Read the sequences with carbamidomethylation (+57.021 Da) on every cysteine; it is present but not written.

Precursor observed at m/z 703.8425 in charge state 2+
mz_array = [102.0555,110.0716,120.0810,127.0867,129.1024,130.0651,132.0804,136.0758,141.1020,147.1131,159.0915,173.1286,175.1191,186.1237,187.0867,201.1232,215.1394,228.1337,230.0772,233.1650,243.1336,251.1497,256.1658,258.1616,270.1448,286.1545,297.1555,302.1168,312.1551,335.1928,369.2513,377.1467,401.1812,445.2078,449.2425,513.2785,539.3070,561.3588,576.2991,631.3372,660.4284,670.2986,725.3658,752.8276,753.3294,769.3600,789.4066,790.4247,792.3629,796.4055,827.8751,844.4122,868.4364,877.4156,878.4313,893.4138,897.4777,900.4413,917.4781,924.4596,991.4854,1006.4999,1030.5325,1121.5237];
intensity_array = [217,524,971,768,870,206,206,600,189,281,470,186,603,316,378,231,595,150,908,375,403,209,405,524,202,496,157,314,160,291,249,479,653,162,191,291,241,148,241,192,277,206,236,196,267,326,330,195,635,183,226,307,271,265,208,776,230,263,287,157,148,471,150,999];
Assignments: y1+ = 175.1191 | y6+ = 792.3629 | y7+ = 893.4138 | y8+ = 1006.4999 | y9+ = 1121.5237 | b2+ = 286.1545 | b3+ = 401.1812 | a2+ = 258.1616 | immonium E = 102.0555 | immonium W = 159.0915
Peptide: VWDLTSEQCIR
Conf.: 0.99
Also possible: none
Mods: only the fixed ones; Chemical formula: C60H95N17O20S; Calculated monoisotopic mass: 1405.6660 Da; Mass error: +3.2 ppm; Bonds covered: 5 of 10; Source protein: Uncharacterized protein (NEMVEDRAFT_v1g218450, A7SW82); Location: 132-142; Organism: Nematostella vectensis; Precursor neutral mass: 1405.670 Da; Stretches of unproven order: V1-W2, S6-I10

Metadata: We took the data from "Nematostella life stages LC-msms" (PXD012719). The biological source of the sample is Nematostella vectensis. Proteins were proteolysed with trypsin. Precursors were fragmented using HCD; instrument: Q Exactive.